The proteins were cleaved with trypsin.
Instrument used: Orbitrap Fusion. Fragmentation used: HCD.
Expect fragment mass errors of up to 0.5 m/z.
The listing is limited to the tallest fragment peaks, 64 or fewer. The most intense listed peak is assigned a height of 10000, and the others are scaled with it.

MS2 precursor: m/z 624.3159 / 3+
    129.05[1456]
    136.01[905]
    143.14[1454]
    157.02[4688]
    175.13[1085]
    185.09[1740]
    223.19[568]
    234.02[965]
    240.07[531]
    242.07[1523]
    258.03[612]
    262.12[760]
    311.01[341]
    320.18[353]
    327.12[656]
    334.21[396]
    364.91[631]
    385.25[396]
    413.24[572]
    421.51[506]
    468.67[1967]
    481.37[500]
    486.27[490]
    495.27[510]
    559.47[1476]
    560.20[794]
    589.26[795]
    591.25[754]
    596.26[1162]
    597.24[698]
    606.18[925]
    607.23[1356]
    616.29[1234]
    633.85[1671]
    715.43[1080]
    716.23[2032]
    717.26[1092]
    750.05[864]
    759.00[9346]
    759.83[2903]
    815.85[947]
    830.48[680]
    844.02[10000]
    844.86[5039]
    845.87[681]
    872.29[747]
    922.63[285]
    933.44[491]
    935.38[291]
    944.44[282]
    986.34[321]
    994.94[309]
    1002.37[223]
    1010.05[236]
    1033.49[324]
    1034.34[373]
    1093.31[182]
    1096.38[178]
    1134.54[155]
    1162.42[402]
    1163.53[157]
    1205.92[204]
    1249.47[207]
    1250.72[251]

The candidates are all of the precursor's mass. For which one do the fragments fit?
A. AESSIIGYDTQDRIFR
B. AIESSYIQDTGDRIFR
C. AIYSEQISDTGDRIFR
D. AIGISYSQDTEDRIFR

D (AIGISYSQDTEDRIFR).

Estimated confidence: 0.99
Annotated peaks: 136.01 is imm Y; 157.02 is a2 or y1-H2O; 175.13 is y1; 185.09 is b2; 242.07 is b3; 468.67 is b9^2+ or y7^2+; 591.25 is y4; 633.85 is y10^2+; 715.43 is y11^2+; 750.05 is y12-H2O^2+; 759.00 is y12^2+; 815.85 is y13^2+; 844.02 is y14^2+; 935.38 is b9; 1033.49 is y8-H2O